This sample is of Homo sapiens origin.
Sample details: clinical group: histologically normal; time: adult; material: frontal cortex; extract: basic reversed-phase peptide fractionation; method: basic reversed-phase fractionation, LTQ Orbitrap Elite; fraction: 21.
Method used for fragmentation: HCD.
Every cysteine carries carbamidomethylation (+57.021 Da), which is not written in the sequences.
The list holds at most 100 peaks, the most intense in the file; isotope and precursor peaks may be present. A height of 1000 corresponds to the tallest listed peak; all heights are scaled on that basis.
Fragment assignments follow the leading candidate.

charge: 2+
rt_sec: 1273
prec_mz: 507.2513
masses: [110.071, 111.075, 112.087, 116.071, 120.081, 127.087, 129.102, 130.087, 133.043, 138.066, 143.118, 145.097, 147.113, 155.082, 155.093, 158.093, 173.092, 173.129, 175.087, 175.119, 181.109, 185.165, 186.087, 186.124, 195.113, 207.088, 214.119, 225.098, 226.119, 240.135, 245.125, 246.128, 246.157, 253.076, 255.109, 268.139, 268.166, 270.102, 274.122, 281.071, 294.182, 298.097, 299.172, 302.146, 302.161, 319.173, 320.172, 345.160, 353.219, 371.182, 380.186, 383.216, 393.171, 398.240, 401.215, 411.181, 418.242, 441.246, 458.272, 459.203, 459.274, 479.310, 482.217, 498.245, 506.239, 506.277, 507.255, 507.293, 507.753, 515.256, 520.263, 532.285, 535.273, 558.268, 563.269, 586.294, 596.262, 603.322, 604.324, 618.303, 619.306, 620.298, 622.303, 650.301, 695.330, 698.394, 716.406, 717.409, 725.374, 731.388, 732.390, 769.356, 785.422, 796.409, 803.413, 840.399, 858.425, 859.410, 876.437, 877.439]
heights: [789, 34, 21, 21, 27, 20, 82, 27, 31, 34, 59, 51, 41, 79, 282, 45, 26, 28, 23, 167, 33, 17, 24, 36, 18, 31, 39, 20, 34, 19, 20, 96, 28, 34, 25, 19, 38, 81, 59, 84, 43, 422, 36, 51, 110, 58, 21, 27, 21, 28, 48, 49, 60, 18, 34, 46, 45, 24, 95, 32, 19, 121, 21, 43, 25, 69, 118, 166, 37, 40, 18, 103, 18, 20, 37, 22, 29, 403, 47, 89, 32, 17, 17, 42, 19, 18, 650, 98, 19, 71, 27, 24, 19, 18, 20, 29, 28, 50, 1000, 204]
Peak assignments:
876.437 y8
110.071 imm. H
716.406 y7
298.097 b2
603.322 y6
877.439 y8 13C
175.119 y1
507.255 parent(2+)
302.161 y6(2+)
532.285 y5
717.409 y7 13C
246.128 CI-CO internal
270.102 a2
393.171 b3-H2O
274.122 CI internal
319.173 y3
302.146 y3-NH3
859.410 y8-NH3
604.324 y6 13C
411.181 b3
418.242 y4
158.093 y1-NH3
498.245 parent-H2O(2+)
515.256 y5-NH3
214.119 NV internal
507.753 parent(2+) 13C
186.124 NV-CO internal
299.172 IAN internal
111.075 imm. H 13C
401.215 y4-NH3
459.203 CIAN internal
133.043 imm. C(cam)
596.262 b5
858.425 y8-H2O
345.160 CIA internal
186.087 AN internal
586.294 y6-NH3
112.087 imm. R-NH3
482.217 b4
245.125 y2-NH3
695.330 b6
698.394 y7-H2O
398.240 IANV internal
Hits:
1. HCIANVGSR (prob. 99%)
PTMs: only the fixed ones
Mass error: +0.8 ppm
Order not fixed by the main ion series: G7-S8